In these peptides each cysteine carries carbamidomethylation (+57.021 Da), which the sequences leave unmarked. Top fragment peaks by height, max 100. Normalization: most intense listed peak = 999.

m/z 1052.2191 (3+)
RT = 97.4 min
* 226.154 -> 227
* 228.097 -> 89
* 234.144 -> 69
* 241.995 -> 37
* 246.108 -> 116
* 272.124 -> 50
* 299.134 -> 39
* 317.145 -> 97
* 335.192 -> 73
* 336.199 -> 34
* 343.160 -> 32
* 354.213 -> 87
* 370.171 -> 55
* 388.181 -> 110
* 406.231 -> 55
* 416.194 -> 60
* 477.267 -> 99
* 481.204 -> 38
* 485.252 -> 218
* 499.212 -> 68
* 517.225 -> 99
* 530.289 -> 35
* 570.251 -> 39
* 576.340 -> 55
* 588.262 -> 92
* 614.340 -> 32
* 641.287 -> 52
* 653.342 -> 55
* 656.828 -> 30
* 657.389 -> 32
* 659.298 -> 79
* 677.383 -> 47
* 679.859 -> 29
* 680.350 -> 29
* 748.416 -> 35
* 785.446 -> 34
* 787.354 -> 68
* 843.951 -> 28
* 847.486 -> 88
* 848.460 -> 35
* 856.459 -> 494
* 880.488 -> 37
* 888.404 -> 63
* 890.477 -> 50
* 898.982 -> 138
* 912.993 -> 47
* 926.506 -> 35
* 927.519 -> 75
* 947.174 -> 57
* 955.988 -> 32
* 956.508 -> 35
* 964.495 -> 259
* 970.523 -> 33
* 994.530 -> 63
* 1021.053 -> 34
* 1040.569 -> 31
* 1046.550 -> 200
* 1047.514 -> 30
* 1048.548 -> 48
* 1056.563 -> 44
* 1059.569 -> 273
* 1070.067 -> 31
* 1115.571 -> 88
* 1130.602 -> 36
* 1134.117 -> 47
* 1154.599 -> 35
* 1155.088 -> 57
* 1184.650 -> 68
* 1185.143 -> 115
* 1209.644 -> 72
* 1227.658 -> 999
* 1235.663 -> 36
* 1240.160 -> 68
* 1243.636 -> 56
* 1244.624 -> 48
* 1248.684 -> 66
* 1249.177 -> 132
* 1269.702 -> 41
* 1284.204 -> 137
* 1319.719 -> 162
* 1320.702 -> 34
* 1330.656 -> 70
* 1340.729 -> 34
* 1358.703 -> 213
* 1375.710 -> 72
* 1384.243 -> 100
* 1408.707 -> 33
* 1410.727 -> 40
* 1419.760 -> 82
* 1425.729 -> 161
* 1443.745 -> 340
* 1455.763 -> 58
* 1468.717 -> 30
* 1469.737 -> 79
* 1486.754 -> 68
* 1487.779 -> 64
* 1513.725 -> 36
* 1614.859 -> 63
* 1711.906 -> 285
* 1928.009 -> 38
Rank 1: SSAAAEAAQTKVQSIPKQMPAPDVATVAATSK (confidence 0.99)
PTMs: none; Matched intensity: 87%; Cleavages seen: 27 of 31; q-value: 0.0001; Measured neutral mass: 3153.635 Da; Residues the ladder does not order: S1-A3, P22-D23, S31-K32
Assignments:
- 226.154: int PK
- 228.097: b3-H2O
- 234.144: y2
- 246.108: b3
- 272.124: int AAE
- 299.134: b4-H2O
- 317.145: b4
- 335.192: y3
- 343.160: int AAAE
- 354.213: int PKQ
- 370.171: b5-H2O
- 388.181: b5
- 406.231: y4
- 477.267: y5
- 485.252: int PKQM
- 499.212: b6-H2O
- 517.225: b6
- 530.289: y11(2+)
- 570.251: b7-H2O
- 576.340: y6
- 588.262: b7
- 614.340: y13(2+)
- 641.287: b8-H2O
- 653.342: int PKQMPA
- 656.828: b14-H2O(2+)
- 659.298: b8
- 677.383: y7
- 679.859: y14(2+)
- 748.416: y8
- 787.354: b9
- 847.486: y9
- 856.459: y17(2+)
- 888.404: b10
- 890.477: b18-NH3(2+)
- 898.982: b18(2+)
- 912.993: y18(2+)
- 955.988: b19-NH3(2+)
- 956.508: y19(2+)
- 964.495: b19(2+)
- 970.523: y29(3+)
- 1046.550: p-NH3(3+)
- 1048.548: b21(2+)
- 1059.569: y11
- 1070.067: y21(2+)
- 1115.571: b12
- 1130.602: y12
- 1134.117: y22(2+)
- 1154.599: b23(2+)
- 1184.650: y23(2+)
- 1185.143: y23(2+) iso1
- 1209.644: y13-H2O
- 1227.658: y13
- 1240.160: y24-NH3(2+)
- 1243.636: b13
- 1248.684: y24(2+)
- 1249.177: y24(2+) iso1
- 1284.204: y25(2+)
- 1319.719: y26(2+)
- 1330.656: b14
- 1358.703: y14
- 1375.710: y27-NH3(2+)
- 1384.243: y27(2+)
- 1410.727: b29(2+)
- 1419.760: y28(2+)
- 1425.729: b15-H2O
- 1443.745: b15
- 1468.717: y15-H2O
- 1469.737: y15-NH3
- 1486.754: y15
- 1614.859: y16
- 1711.906: y17
- 1928.009: b19

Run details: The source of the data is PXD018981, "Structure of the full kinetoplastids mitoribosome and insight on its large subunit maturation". Species listed for the study: Leishmania tarentolae and Trypanosoma cruzi cruzi. The protein sample was treated with trypsin for digestion. Source instrument: Q Exactive.